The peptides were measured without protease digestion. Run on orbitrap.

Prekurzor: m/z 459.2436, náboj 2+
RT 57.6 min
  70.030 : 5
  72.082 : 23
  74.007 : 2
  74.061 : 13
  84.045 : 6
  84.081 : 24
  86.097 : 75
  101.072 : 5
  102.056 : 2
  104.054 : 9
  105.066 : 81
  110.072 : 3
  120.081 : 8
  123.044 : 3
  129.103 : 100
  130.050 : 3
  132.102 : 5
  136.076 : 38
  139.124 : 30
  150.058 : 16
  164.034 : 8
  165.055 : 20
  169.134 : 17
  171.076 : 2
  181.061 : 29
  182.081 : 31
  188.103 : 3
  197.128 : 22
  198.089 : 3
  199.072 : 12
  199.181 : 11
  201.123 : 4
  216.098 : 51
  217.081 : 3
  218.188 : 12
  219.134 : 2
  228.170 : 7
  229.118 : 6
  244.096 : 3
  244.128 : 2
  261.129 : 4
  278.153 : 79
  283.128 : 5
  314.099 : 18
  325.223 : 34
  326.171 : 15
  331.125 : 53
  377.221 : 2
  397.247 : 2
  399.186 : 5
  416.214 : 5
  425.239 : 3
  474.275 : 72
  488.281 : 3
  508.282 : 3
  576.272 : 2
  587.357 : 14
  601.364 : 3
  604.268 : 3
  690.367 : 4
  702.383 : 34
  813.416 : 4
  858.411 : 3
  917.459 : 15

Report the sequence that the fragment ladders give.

Precursor: m/z 459.2436; charge: 2+; neutral mass: 916.473 Da.

The y series goes from the C-terminus, and its starting value is water plus a proton (19.018):
y1 150.058: +131.040 = M
y2 278.153: +128.095 = K
y3 377.221: +99.068 = V
y4 474.275: +97.054 = P
y5 587.357: +113.082 = L/I
y6 702.383: +115.026 = D
Step from the last y ion to MH+: 215.10 = maybe N + T, or Q + S; order not shown

b series, read from the N-terminus, beginning at a proton (1.007):
b2 216.098: +215.091 = maybe N + T, or Q + S; order not shown
b3 331.125: +115.027 = D

Sequence with mass gaps: [215.091 Da]DLPVKM. L = Leu or Ile.

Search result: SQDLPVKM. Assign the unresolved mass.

The gap of 215.091 is SQ, calculated 215.091.
Calculated mass 916.469 Da; observed 916.473 Da.

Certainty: almost certain
Annotated peaks:
mz,ion
150.058,y1
278.153,y2
377.221,y3
474.275,y4
587.357,y5
702.383,y6
216.098,b2
331.125,b3
261.129,y2-NH3
813.416,y7-NH3
198.089,b2-H2O
199.072,b2-NH3
314.099,b3-NH3
188.103,a2
169.134,int. PV-CO
197.128,int. PV
201.123,int. DL-CO
228.170,int. VK
229.118,int. DL
325.223,int. PVK
326.171,int. DLP
425.239,int. DLPV
72.082,imm. V
84.045,imm. Q-NH3
84.081,imm. K-NH3
86.097,imm. L/I
101.072,imm. Q
104.054,imm. M